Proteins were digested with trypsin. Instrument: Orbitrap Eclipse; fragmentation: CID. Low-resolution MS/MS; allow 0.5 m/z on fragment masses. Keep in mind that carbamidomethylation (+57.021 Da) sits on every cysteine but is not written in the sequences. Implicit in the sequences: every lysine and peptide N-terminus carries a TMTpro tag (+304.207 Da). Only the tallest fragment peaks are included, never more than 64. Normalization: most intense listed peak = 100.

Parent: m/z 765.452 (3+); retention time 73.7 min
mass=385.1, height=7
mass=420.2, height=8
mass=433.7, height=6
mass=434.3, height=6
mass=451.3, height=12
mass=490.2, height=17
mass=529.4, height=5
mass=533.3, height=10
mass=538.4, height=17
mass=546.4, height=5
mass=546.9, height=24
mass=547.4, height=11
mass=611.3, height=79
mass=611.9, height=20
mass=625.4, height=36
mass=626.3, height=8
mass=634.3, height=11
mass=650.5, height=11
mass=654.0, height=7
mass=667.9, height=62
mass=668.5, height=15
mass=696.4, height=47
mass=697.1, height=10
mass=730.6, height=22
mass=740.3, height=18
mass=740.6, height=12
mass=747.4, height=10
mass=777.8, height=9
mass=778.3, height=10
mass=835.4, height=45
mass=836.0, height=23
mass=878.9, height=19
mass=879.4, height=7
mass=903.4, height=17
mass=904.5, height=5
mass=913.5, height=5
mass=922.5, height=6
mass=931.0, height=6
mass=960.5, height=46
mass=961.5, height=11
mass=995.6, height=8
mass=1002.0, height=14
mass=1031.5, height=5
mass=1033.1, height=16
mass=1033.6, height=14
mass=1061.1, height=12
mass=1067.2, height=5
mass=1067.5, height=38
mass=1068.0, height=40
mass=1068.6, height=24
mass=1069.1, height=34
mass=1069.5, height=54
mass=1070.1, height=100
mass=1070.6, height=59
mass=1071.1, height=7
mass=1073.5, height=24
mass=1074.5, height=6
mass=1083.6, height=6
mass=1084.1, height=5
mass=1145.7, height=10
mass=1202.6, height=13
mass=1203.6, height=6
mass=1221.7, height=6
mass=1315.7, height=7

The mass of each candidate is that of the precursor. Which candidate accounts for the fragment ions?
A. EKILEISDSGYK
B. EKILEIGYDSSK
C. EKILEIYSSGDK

Option B. b and y ions matched: 14 for A, 22 for B and 14 for C.

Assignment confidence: secure, 99%
Peak identities:
b2^2 433.7
y1 451.3
b3^2 490.2
y2 538.4
b4^2 546.9
b5^2 611.3
y3 625.4
y3+i 626.3
b6^2 667.9
b7^2 696.4
y4 740.3
b8^2 778.3
b9^2 835.4
b10^2 878.9
y5 903.4
y5+i 904.5
b11-18^2 913.5
y11^2 931.0
y6 960.5
y6+i 961.5
y7 1073.5
y7+i 1074.5
y8 1202.6
y8+i 1203.6
b5 1221.7
y9 1315.7